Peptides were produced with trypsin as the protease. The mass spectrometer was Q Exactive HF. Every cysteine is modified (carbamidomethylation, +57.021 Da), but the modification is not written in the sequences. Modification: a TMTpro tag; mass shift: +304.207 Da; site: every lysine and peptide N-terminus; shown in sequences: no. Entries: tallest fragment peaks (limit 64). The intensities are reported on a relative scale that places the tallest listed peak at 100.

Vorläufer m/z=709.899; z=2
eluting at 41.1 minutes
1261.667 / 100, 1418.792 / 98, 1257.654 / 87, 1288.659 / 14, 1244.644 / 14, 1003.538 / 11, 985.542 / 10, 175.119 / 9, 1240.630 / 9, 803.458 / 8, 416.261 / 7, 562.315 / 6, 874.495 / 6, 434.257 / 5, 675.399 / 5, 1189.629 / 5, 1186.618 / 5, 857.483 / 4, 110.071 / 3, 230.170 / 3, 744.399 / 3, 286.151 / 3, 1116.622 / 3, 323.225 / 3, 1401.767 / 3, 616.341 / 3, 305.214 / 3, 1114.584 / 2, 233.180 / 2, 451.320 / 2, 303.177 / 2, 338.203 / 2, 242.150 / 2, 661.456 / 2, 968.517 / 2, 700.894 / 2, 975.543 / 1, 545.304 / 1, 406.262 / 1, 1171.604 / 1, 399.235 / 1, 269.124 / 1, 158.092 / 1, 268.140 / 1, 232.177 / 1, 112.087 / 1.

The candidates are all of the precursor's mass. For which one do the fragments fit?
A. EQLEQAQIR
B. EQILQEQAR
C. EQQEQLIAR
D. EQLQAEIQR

The peptide is EQLQAEIQR (D).

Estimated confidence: 99%
Fragment matches: y(1) (175.119) | y(2) (303.177) | y(3) (416.261) | y(4) (545.304) | y(5) (616.341) | y(6) (744.399) | y(7) (857.483) | y(8) (985.542) | b(1) (434.257) | b(2) (562.315) | b(3) (675.399) | b(4) (803.458) | b(5) (874.495) | b(6) (1003.538) | b(7) (1116.622) | y(1)-NH3 (158.092) | y(2)-NH3 (286.151) | y(3)-NH3 (399.235) | y(8)-NH3 (968.517) | a(1) (406.262) | a(6) (975.543) | p-H2O++ (700.894) | p (1418.792) | imm. R-NH3 (112.087) | whole tag (305.214)